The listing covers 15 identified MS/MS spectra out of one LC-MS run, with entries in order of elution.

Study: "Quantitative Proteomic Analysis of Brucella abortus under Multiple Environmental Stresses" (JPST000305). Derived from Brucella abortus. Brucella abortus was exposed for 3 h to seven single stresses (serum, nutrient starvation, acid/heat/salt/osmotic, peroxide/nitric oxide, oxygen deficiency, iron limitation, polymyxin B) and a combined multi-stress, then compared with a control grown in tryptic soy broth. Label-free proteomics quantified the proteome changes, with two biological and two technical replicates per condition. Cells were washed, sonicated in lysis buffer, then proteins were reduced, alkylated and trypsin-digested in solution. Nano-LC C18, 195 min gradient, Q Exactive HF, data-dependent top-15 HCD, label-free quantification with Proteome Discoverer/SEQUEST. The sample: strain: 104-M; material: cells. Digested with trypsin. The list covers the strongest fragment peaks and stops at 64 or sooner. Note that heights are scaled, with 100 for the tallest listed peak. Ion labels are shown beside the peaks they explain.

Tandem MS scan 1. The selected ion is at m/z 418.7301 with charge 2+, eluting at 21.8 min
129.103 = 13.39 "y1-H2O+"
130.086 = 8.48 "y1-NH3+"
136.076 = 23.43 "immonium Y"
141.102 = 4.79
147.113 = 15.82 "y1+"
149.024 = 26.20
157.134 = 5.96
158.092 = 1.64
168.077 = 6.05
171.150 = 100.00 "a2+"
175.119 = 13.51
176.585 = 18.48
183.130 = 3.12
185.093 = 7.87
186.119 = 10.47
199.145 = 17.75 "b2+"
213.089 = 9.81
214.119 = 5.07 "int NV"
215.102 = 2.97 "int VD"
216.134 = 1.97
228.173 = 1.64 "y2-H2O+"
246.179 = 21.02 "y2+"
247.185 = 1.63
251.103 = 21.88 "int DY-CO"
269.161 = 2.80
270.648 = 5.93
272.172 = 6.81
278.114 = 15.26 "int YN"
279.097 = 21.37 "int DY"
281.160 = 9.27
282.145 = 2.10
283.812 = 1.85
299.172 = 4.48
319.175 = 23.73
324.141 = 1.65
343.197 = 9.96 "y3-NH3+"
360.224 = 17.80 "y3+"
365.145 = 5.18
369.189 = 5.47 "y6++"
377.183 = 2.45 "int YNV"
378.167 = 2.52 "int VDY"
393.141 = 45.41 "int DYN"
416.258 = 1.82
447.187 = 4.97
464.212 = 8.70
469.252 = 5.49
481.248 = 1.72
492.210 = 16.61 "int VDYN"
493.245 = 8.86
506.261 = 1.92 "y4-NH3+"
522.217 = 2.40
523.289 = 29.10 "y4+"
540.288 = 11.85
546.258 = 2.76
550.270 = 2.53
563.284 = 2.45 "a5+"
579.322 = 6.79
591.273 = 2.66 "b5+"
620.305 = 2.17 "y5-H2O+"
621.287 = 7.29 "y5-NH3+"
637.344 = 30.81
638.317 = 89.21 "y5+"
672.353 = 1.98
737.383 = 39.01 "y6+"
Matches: {"VVDYNVK": "99%"}
Chemical formula: C38H61N9O12
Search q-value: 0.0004
Neutral mass: 835.446 Da

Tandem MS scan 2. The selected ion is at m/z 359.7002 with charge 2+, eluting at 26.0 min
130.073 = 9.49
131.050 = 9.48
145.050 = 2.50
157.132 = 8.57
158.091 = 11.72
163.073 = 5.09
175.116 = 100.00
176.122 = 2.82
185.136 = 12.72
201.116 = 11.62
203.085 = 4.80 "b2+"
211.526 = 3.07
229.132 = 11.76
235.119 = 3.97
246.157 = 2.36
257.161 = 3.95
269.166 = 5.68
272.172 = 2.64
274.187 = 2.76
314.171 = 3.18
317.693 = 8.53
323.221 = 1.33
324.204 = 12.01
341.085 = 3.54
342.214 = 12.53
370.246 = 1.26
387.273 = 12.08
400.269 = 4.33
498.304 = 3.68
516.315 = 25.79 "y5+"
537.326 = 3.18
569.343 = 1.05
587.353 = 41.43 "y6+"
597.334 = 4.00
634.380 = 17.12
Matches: {"MAAANLK": "85%", "another sequence or form": "15%"}
Chemical formula: C30H55N9O9S
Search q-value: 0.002
Neutral mass: 717.386 Da

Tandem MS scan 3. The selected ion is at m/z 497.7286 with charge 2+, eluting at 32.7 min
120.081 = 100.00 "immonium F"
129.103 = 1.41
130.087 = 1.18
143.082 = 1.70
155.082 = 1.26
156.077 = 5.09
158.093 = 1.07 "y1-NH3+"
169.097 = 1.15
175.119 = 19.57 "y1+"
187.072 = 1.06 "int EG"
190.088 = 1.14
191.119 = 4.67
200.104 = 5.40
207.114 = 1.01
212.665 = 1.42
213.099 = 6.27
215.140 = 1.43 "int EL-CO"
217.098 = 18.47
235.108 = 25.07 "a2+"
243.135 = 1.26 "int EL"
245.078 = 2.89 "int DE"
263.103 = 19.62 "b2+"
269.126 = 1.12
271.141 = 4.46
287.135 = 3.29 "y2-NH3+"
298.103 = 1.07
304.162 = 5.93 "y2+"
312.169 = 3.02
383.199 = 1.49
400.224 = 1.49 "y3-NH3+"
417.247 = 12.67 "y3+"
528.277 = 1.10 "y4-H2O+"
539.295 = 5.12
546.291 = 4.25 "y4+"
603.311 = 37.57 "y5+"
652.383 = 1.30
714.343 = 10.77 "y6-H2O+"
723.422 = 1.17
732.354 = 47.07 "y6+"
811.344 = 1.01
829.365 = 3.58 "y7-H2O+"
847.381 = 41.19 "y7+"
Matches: {"FDEGELER": "99%"}
Chemical formula: C42H63N11O17
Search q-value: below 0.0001
Neutral mass: 993.443 Da

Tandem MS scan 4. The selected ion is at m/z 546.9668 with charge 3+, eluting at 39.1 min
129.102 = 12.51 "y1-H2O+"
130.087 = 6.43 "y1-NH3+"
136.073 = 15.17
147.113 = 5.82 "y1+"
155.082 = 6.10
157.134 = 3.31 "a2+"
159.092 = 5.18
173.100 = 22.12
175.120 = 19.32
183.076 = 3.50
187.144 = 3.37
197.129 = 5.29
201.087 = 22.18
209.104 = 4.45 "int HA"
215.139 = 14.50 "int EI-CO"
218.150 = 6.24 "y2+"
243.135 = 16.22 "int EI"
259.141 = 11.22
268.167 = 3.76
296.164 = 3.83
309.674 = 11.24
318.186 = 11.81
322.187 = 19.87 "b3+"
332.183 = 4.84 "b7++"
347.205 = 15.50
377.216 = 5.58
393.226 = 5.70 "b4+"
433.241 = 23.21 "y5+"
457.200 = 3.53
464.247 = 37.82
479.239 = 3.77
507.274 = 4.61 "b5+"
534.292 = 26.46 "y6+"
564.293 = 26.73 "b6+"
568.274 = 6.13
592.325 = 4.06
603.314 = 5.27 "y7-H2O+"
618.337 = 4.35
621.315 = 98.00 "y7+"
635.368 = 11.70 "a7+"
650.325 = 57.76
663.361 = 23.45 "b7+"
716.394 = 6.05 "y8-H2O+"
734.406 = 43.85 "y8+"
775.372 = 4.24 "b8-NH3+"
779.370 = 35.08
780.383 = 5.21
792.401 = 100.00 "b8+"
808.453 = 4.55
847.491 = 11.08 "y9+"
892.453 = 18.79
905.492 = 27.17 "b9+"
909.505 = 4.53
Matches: {"ALHANGVEILSTGGTAK": "99%"}
Chemical formula: C70H119N21O24
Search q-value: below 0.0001
Neutral mass: 1637.879 Da
Looks chimeric with: EALEWSTTR [z=2] - y1+ 175.12, b2+ 201.09, y3+ 377.22, y4+ 464.25, y5+ 650.33, y6+ 779.37, y7+ 892.45

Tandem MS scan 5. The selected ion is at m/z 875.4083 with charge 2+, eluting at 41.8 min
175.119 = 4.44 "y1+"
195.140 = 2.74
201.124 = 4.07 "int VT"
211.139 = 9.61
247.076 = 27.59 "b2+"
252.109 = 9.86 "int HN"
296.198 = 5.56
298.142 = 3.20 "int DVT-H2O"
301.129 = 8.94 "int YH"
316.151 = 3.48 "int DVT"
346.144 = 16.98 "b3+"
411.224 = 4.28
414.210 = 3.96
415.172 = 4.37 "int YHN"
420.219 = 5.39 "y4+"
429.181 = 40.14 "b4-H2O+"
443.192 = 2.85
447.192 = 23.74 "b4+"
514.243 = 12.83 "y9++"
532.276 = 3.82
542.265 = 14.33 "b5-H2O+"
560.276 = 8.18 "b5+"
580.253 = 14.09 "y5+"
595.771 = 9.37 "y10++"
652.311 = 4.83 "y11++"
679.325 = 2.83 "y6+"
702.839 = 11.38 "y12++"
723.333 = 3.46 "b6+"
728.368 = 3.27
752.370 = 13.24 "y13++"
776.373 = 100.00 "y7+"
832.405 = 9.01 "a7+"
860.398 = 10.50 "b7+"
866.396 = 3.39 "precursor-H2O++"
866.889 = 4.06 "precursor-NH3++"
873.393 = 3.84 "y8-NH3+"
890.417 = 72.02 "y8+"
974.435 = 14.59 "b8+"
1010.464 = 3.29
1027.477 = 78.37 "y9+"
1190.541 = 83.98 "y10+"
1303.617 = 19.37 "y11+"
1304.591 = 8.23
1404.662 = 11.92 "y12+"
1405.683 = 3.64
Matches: {"MDVTIYHNPVC[+57.0215]GTSR": "99%"}
Chemical formula: C73H116N22O24S2
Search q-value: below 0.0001
Neutral mass: 1748.802 Da

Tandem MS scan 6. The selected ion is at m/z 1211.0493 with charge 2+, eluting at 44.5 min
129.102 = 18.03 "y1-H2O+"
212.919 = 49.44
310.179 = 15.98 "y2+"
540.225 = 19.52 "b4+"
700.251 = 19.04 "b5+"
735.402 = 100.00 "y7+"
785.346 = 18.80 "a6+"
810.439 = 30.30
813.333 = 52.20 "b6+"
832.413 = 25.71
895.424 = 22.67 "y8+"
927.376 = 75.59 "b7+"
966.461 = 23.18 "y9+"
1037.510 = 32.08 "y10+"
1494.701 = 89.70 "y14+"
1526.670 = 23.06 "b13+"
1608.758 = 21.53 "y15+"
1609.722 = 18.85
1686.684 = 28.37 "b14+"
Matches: {"LC[+57.0215]EHC[+57.0215]LNPTC[+57.0215]VAAC[+57.0215]PSGAIYK": "90%"}
Chemical formula: C101H161N29O32S4
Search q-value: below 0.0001
Neutral mass: 2420.084 Da

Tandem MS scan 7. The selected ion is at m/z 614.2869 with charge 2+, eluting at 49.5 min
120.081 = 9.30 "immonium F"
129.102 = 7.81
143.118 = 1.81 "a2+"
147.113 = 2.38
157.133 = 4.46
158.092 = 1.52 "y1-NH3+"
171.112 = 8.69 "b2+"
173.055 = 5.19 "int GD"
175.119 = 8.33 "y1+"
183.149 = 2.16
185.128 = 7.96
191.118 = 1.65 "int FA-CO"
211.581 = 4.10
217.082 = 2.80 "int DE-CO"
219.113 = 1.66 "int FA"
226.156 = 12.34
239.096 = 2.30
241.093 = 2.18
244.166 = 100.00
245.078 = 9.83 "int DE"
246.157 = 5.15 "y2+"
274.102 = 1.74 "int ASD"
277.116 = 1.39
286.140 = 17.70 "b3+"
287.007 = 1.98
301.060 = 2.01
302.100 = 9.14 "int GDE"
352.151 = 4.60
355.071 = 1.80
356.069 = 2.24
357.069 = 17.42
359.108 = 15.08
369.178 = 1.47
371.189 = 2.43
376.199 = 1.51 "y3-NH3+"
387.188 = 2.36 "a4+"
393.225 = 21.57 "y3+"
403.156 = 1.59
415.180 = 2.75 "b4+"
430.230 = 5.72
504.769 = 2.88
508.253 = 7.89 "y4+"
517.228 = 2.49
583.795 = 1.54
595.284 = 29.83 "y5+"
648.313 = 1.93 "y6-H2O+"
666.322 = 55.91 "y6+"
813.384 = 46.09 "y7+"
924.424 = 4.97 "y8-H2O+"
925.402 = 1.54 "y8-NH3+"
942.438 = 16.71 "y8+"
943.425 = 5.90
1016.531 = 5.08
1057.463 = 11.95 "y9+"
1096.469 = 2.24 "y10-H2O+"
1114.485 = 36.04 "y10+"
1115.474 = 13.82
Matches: {"LGDEFASDFAR": "99%"}
Chemical formula: C54H78N14O19
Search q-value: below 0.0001
Neutral mass: 1226.559 Da

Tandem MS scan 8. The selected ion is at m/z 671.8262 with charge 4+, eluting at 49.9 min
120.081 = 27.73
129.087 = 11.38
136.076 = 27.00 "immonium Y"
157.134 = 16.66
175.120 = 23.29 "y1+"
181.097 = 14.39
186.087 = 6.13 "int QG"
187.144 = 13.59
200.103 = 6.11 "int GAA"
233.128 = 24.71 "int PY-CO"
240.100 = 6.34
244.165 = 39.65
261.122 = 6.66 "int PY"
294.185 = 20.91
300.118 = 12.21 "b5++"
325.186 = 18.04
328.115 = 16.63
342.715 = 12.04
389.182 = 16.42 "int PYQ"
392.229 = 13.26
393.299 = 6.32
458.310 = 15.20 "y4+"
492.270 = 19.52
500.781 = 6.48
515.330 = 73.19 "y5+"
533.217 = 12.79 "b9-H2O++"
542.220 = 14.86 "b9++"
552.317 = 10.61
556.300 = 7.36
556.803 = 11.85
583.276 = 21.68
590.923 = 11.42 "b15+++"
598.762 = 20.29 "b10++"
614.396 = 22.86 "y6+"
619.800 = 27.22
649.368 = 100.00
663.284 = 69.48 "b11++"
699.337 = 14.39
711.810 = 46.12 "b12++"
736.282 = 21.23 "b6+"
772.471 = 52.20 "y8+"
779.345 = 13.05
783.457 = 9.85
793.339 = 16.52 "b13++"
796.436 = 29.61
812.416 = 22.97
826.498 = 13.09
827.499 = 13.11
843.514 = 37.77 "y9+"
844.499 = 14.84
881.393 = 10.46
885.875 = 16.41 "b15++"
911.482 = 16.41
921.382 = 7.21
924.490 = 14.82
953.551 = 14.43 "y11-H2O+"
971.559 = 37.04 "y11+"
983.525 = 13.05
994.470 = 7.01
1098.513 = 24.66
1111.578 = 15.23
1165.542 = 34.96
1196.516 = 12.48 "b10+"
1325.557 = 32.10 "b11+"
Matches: {"MESHNHPSYIEPYQGAATGVGGILR": "99%"}
Chemical formula: C117H178N34O37S
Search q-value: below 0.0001
Neutral mass: 2683.276 Da

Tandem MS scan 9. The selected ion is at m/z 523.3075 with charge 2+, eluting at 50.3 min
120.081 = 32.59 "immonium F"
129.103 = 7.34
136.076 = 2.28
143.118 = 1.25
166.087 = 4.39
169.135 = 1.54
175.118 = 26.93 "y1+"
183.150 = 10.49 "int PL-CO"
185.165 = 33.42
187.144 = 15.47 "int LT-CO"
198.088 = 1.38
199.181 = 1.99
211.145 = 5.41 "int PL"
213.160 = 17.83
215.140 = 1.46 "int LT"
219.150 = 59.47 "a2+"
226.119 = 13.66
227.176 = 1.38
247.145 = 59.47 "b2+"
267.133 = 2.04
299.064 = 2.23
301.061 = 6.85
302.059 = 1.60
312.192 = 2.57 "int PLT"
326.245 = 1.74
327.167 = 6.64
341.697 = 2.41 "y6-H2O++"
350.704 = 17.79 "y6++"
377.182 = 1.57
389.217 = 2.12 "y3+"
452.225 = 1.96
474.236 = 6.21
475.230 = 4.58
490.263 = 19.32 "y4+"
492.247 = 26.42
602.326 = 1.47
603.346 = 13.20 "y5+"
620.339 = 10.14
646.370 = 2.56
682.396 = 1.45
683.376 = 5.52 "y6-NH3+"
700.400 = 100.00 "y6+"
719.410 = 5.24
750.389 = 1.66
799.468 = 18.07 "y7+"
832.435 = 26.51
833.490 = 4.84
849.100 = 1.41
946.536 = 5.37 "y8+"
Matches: {"VFVPLTVDR": "99%"}
Chemical formula: C49H80N12O13
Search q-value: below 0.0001
Neutral mass: 1044.600 Da

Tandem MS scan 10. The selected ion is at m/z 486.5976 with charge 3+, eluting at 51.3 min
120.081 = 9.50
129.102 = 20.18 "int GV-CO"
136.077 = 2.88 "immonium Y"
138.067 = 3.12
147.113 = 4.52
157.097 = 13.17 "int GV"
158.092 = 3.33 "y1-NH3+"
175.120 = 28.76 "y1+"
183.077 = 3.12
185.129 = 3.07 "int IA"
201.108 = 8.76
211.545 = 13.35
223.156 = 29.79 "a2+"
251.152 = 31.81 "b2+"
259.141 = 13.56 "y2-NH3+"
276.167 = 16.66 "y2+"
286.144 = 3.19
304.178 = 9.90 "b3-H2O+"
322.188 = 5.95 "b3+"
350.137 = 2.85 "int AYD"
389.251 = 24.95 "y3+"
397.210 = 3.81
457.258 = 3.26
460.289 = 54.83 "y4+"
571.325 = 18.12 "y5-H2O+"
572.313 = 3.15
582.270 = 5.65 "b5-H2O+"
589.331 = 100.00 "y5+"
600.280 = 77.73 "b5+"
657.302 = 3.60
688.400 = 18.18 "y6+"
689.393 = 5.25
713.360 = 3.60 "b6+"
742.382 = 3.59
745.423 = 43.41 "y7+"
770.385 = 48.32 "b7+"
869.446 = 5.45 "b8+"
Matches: {"HIAYDIGVEALTR": "99%"}
Chemical formula: C65H104N18O20
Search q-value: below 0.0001
Neutral mass: 1456.771 Da

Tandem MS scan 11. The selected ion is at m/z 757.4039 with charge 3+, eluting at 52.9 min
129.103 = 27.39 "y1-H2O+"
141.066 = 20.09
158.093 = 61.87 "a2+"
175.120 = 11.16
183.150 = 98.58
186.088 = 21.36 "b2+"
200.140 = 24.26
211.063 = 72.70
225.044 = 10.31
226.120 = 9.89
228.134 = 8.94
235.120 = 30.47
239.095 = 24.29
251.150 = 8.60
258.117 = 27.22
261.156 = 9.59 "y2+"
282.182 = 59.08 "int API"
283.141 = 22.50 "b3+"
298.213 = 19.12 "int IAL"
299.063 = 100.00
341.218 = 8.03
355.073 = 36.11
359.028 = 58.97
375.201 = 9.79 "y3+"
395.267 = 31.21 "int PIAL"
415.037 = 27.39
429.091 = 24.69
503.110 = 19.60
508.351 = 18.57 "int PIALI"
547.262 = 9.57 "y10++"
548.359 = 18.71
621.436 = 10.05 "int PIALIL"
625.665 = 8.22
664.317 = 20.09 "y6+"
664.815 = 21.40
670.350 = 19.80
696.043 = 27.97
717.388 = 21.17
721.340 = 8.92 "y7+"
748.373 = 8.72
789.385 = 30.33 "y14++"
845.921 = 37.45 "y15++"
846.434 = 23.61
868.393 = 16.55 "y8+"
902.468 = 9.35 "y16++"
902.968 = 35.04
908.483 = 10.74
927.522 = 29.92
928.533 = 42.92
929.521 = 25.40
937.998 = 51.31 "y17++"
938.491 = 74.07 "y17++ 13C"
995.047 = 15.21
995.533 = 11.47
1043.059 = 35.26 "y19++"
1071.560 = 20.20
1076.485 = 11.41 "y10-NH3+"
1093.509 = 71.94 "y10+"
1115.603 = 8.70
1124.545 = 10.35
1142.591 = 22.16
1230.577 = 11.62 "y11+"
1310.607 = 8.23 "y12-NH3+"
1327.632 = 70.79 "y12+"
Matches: {"NAPIALILHPHPQFGGTMNNK": "99%"}
Chemical formula: C102H160N30O27S
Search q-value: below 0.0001
Neutral mass: 2269.190 Da

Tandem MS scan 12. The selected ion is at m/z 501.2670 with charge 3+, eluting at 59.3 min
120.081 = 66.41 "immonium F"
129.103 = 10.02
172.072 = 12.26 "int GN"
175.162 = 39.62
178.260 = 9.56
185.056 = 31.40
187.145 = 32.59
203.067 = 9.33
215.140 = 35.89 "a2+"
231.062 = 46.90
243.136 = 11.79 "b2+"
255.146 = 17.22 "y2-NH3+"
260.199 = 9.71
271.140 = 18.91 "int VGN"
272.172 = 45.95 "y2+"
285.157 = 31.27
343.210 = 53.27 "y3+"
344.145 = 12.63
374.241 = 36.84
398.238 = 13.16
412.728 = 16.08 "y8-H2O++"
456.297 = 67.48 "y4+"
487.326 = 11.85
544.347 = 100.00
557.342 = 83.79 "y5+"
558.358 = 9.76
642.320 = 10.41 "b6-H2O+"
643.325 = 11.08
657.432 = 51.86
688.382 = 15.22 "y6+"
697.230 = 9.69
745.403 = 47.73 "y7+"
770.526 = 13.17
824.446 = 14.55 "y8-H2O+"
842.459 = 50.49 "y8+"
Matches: {"ELVGNFPGMTIAPR": "99%"}
Chemical formula: C67H108N18O19S
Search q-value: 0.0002
Neutral mass: 1500.779 Da
Looks chimeric with: DDLLGINLK [z=2] - b2+ 231.06, y2+ 260.20, b3+ 344.15, y3+ 374.24, y4+ 487.33, y5+ 544.35, y6+ 657.43

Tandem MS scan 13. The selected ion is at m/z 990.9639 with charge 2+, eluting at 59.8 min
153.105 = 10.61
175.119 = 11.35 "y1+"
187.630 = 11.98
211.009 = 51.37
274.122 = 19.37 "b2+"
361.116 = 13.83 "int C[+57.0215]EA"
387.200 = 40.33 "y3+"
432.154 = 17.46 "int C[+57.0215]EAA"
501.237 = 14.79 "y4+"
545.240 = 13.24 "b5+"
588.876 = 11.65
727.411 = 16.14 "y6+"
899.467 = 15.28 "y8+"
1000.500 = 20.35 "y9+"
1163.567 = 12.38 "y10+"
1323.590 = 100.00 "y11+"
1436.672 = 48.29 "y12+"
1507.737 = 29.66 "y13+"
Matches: {"LC[+57.0215]EAAIC[+57.0215]YTGDILNPDR": "99%"}
Chemical formula: C83H133N23O29S2
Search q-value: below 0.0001
Neutral mass: 1979.913 Da

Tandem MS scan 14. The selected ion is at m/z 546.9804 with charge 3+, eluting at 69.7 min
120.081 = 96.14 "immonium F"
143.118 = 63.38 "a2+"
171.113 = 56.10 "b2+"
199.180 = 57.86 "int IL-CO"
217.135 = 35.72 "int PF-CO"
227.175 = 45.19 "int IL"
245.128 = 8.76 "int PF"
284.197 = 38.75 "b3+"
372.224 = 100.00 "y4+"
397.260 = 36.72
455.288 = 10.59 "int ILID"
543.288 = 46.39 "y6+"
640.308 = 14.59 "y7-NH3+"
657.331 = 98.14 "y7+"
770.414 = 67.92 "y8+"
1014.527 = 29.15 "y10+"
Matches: {"AVILIDPFLNGNPGAK": "90%"}
Chemical formula: C76H123N19O21
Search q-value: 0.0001
Neutral mass: 1637.919 Da

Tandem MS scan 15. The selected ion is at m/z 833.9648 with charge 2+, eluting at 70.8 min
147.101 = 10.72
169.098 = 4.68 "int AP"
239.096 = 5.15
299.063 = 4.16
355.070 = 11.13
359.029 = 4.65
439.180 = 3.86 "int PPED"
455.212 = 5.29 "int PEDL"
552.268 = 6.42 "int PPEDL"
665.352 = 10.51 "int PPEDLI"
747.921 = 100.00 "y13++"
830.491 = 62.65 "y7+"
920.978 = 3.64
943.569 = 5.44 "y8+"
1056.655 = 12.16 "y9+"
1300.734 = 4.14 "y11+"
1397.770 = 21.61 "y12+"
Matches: {"TAPPEDLIPQFGLIR": "90%"}
Chemical formula: C77H123N19O22
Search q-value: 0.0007
Neutral mass: 1665.915 Da